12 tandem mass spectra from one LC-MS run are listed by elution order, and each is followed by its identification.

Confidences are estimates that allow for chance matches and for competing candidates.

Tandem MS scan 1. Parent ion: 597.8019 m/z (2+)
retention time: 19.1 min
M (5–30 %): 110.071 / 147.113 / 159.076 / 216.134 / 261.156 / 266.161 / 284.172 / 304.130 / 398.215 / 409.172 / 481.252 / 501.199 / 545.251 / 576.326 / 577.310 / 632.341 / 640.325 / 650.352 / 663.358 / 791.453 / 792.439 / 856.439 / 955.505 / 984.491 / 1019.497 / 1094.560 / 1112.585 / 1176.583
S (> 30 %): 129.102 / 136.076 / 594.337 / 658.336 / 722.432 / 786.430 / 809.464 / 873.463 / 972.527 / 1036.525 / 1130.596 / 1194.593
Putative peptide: GTYSKIM[+15.9949]NHK 0.99
Source protein: Rho-associated protein kinase 1 (ROCK1, Q13464)
Position in protein: 285-294
Identified fragments: 147.11 (y1), 284.17 (y2), 398.22 (y3), 545.25 (y4), 658.34 (y5), 786.43 (y6), 873.46 (y7), 1036.53 (y8), 159.08 (b2), 409.17 (b4), 650.35 (b6), 129.10 (y1-H2O), 266.16 (y2-H2O), 481.25 (y4-CH4SO), 594.34 (y5-CH4SO), 722.43 (y6-CH4SO), 809.46 (y7-CH4SO), 856.44 (y7-NH3), 972.53 (y8-CH4SO), 1019.50 (y8-NH3), 304.13 (b3-H2O), 632.34 (b6-H2O), 984.49 (b9-CH4SO), 1194.59 (prec), 216.13 (internal SK), 110.07 (imm(H)), 136.08 (imm(Y))

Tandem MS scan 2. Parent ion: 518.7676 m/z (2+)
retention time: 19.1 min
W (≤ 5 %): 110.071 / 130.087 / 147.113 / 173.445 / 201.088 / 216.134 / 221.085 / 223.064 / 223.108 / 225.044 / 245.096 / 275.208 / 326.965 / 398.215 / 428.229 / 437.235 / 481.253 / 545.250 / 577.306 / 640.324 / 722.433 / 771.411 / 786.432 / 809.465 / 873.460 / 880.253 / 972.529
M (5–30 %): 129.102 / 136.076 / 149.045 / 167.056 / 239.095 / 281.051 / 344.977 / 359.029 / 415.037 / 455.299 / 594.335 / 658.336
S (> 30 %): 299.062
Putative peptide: YSKIM[+15.9949]NHK 0.90
Source protein: Rho-associated protein kinase 1 (ROCK1, Q13464)
Position in protein: 287-294
Identified fragments: 147.11 (y1), 398.22 (y3), 545.25 (y4), 658.34 (y5), 786.43 (y6), 873.46 (y7), 437.24 (y7²⁺), 129.10 (y1-H2O), 130.09 (y1-NH3), 481.25 (y4-CH4SO), 594.34 (y5-CH4SO), 722.43 (y6-CH4SO), 809.47 (y7-CH4SO), 428.23 (y7-H2O²⁺), 223.11 (a2), 110.07 (imm(H)), 136.08 (imm(Y))

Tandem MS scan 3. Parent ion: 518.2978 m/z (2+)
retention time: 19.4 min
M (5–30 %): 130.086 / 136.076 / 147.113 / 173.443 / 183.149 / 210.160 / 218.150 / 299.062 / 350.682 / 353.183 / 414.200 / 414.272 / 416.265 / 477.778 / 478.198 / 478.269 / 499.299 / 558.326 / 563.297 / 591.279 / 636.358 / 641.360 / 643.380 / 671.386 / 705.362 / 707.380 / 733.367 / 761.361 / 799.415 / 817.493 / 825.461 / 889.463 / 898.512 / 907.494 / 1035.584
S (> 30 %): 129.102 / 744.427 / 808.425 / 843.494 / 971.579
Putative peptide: KVTTQM[+15.9949]IAK 0.99
Source protein: MORC family CW-type zinc finger protein 4 (MORC4, Q8TE76)
Position in protein: 289-297
Identified fragments: 147.11 (y1), 218.15 (y2), 478.27 (y4), 707.38 (y6), 808.43 (y7), 907.49 (y8), 558.33 (b5), 705.36 (b6), 353.18 (b6²⁺), 129.10 (y1-H2O), 130.09 (y1-NH3), 414.27 (y4-CH4SO), 643.38 (y6-CH4SO), 744.43 (y7-CH4SO), 843.49 (y8-CH4SO), 210.16 (b2-H2O), 641.36 (b6-CH4SO), 1035.58 (prec), 478.20 (internal TTQM[+15.9949])

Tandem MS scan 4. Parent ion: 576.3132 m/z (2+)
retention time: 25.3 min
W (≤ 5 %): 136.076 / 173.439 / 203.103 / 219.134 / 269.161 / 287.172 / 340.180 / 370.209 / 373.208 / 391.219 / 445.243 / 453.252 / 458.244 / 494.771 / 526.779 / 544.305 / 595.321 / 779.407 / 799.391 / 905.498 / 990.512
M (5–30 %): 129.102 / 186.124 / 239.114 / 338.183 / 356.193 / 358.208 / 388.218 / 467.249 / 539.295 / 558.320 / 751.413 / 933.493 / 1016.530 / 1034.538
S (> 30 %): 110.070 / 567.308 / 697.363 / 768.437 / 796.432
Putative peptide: RVAPDTGVHTV 0.98
Source protein: Multiple epidermal growth factor-like domains protein 8 (MEGF8, Q7Z7M0)
Position in protein: 2514-2524
Identified fragments: 219.13 (y2), 356.19 (y3), 539.30 (b5), 697.36 (b7), 796.43 (b8), 933.49 (b9), 467.25 (b9²⁺), 1034.54 (b10), 338.18 (y3-H2O), 595.32 (y6-H2O), 340.18 (b7-H2O²⁺), 779.41 (b8-NH3), 458.24 (b9-H2O²⁺), 1016.53 (b10-H2O), 768.44 (a8), 905.50 (a9), 567.31 (prec-H2O²⁺), 239.11 (internal HT), 110.07 (imm(H))

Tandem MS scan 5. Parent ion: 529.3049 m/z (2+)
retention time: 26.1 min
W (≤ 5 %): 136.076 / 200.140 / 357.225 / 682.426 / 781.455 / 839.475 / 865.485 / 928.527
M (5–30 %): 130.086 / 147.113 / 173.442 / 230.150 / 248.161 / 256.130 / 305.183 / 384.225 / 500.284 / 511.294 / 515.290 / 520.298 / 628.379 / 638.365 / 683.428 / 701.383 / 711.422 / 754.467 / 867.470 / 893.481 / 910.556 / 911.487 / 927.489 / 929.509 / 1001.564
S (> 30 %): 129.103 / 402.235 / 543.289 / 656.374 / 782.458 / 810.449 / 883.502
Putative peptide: ISRGELPGTK 0.99
Source protein: Prolyl 4-hydroxylase subunit alpha-2 (P4HA2, O15460)
Position in protein: 150-159
Identified fragments: 147.11 (y1), 248.16 (y2), 305.18 (y3), 402.24 (y4), 701.38 (y7), 357.23 (b3), 543.29 (b5), 656.37 (b6), 810.45 (b8), 911.49 (b9), 129.10 (y1-H2O), 130.09 (y1-NH3), 230.15 (y2-H2O), 384.23 (y4-H2O), 839.48 (y8-H2O), 927.49 (y9-NH3), 638.37 (b6-H2O), 893.48 (b9-H2O), 628.38 (a6), 782.46 (a8), 883.50 (a9), 520.30 (prec-H2O²⁺), 256.13 (internal PGT)

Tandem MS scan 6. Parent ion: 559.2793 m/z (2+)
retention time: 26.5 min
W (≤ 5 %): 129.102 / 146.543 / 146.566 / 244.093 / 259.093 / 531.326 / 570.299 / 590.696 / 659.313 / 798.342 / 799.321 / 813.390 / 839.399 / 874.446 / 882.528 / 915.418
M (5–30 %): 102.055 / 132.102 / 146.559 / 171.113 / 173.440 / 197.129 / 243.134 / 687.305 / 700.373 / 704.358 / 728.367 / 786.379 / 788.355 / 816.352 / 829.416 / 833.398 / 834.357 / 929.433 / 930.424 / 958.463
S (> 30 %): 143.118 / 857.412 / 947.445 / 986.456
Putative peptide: AVNERGTEEI 0.99
Source protein: Dual E2 ubiquitin-conjugating enzyme/E3 ubiquitin-protein ligase BIRC6 (BIRC6, Q9NR09)
Position in protein: 1226-1235
Identified fragments: 132.10 (y1), 704.36 (y6), 833.40 (y7), 947.45 (y8), 171.11 (b2), 570.30 (b5), 728.37 (b7), 857.41 (b8), 986.46 (b9), 243.13 (y2-H2O), 929.43 (y8-H2O), 930.42 (y8-NH3), 839.40 (b8-H2O), 143.12 (a2), 700.37 (a7), 829.42 (a8), 958.46 (a9), 244.09 (internal NE), 259.09 (internal EE), 102.06 (imm(E))

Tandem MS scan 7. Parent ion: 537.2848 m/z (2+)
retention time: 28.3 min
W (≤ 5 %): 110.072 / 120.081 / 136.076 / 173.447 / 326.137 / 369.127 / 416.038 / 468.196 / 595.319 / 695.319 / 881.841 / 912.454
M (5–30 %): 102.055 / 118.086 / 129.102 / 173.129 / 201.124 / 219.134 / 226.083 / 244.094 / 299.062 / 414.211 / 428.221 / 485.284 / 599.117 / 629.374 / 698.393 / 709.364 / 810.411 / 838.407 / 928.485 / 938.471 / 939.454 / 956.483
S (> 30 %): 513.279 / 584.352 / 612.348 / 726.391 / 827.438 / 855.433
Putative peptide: REQVVNETV 0.99
Source protein: Next to BRCA1 gene 1 protein (NBR1, Q14596)
Position in protein: 162-170
Identified fragments: 118.09 (y1), 219.13 (y2), 414.21 (b3), 513.28 (b4), 612.35 (b5), 726.39 (b6), 855.43 (b7), 428.22 (b7²⁺), 956.48 (b8), 201.12 (y2-H2O), 595.32 (b5-NH3), 709.36 (b6-NH3), 838.41 (b7-NH3), 938.47 (b8-H2O), 939.45 (b8-NH3), 485.28 (a4), 584.35 (a5), 698.39 (a6), 827.44 (a7), 928.49 (a8), 226.08 (internal NE-H2O), 244.09 (internal NE), 102.06 (imm(E))

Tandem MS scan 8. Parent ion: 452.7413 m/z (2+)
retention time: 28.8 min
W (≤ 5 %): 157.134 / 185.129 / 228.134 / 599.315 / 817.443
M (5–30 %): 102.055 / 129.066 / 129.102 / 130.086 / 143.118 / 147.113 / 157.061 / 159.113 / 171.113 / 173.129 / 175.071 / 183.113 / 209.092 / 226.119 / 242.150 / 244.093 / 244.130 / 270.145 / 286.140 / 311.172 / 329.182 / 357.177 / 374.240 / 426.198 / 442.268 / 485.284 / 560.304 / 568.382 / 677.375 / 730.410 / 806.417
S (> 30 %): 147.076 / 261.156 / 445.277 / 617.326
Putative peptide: SSLGDAINK 0.99
Source protein: CMP-N-acetylneuraminate-beta-galactosamide-alpha-2,3-sialyltransferase 4 (ST3GAL4, Q11206)
Position in protein: 132-140
Identified fragments: 147.11 (y1), 261.16 (y2), 374.24 (y3), 445.28 (y4), 560.30 (y5), 617.33 (y6), 730.41 (y7), 817.44 (y8), 175.07 (b2), 129.10 (y1-H2O), 130.09 (y1-NH3), 244.13 (y2-NH3), 599.32 (y6-H2O), 157.06 (b2-H2O), 270.15 (b3-H2O), 147.08 (a2), 143.12 (internal LG-CO), 157.13 (internal AI-CO), 171.11 (internal LG), 185.13 (internal AI), 228.13 (internal IN), 244.09 (internal GDA), 286.14 (internal LGD), 357.18 (internal LGDA)

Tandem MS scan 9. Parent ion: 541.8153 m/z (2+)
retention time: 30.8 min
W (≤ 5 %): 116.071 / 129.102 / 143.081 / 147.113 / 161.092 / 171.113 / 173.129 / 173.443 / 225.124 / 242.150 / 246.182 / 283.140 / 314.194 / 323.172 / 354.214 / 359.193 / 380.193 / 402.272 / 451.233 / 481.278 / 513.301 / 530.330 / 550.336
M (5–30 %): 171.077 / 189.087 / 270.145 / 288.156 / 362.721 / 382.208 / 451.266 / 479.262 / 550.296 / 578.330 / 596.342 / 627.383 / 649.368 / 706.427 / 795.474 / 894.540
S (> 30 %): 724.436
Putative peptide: STVAPPQGVVK 0.99
Source protein: Zinc finger and BTB domain-containing protein 12 (ZBTB12, Q9Y330)
Position in protein: 254-264
Identified fragments: 147.11 (y1), 246.18 (y2), 402.27 (y4), 530.33 (y5), 627.38 (y6), 314.19 (y6²⁺), 724.44 (y7), 362.72 (y7²⁺), 795.47 (y8), 894.54 (y9), 189.09 (b2), 288.16 (b3), 359.19 (b4), 129.10 (y1-H2O), 513.30 (y5-NH3), 171.08 (b2-H2O), 270.15 (b3-H2O), 161.09 (a2), 171.11 (internal VA), 283.14 (internal PQG), 323.17 (internal PPQ), 380.19 (internal PPQG), 382.21 (internal PQGV), 479.26 (internal PPQGV), 481.28 (internal PQGVV), 578.33 (internal PPQGVV)

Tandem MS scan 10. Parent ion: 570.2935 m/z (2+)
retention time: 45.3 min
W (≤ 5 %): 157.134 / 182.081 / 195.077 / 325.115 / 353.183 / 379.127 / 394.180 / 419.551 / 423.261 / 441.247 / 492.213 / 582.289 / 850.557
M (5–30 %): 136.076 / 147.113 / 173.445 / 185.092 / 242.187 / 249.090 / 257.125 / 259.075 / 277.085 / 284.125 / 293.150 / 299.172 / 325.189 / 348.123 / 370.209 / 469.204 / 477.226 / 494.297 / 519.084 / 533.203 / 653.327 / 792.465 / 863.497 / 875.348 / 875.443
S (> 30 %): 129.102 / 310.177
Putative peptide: M[+15.9949]EANAIALKY 0.99
Source protein: SCL-interrupting locus protein (STIL, Q15468)
Position in protein: 1062-1071
Identified fragments: 182.08 (y1), 310.18 (y2), 423.26 (y3), 494.30 (y4), 792.47 (y7), 863.50 (y8), 277.09 (b2), 348.12 (b3), 533.20 (b5), 293.15 (y2-NH3), 259.08 (b2-H2O), 284.13 (b3-CH4SO), 469.20 (b5-CH4SO), 582.29 (b6-CH4SO), 653.33 (b7-CH4SO), 249.09 (a2), 257.13 (internal ANA), 299.17 (internal NAI), 370.21 (internal ANAI), 136.08 (imm(Y))

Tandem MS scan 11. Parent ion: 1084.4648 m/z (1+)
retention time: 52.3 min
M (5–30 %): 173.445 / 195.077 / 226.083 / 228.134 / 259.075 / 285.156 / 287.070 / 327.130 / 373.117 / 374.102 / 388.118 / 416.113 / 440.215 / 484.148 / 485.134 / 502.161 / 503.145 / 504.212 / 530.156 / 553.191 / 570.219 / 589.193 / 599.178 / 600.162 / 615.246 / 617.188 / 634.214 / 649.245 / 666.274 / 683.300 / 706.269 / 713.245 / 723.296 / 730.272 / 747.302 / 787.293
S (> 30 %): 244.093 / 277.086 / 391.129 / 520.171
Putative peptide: NEM[+15.9949]ENLGYV 0.99
Source protein: Zinc finger matrin-type protein 3 (ZMAT3, Q9HA38)
Position in protein: 281-289
Identified fragments: 244.09 (b2), 391.13 (b3), 520.17 (b4), 634.21 (b5), 747.30 (b6), 327.13 (b3-CH4SO), 502.16 (b4-H2O), 503.15 (b4-NH3), 570.22 (b5-CH4SO), 617.19 (b5-NH3), 683.30 (b6-CH4SO), 730.27 (b6-NH3), 787.29 (b7-NH3), 285.16 (internal NLG), 504.21 (internal M[+15.9949]ENL)

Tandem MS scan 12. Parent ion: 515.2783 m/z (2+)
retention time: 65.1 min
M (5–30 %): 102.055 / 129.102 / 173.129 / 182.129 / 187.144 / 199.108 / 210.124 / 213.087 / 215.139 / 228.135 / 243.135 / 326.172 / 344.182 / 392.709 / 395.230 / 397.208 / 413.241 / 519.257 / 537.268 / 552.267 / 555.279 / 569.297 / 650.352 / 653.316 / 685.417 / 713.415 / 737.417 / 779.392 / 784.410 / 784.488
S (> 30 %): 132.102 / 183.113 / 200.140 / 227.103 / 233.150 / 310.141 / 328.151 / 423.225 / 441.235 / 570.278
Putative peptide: QVPETIETL 0.99
Source protein: Phospholipid-transporting ATPase IA (ATP8A1, Q9Y2Q0)
Position in protein: 666-674
Identified fragments: 132.10 (y1), 233.15 (y2), 228.14 (b2), 555.28 (b5), 215.14 (y2-H2O), 344.18 (y3-H2O), 784.41 (y7-H2O), 210.12 (b2-H2O), 537.27 (b5-H2O), 650.35 (b6-H2O), 779.39 (b7-H2O), 200.14 (a2), 310.14 (internal PET-H2O), 326.17 (internal VPE), 328.15 (internal PET), 441.24 (internal PETI), 570.28 (internal PETIE), 102.06 (imm(E))

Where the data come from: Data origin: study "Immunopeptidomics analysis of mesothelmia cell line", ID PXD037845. The biological material was derived from Homo sapiens. Was there a digestion step? No, the peptides were measured without protease treatment. The instrument used was Orbitrap Fusion.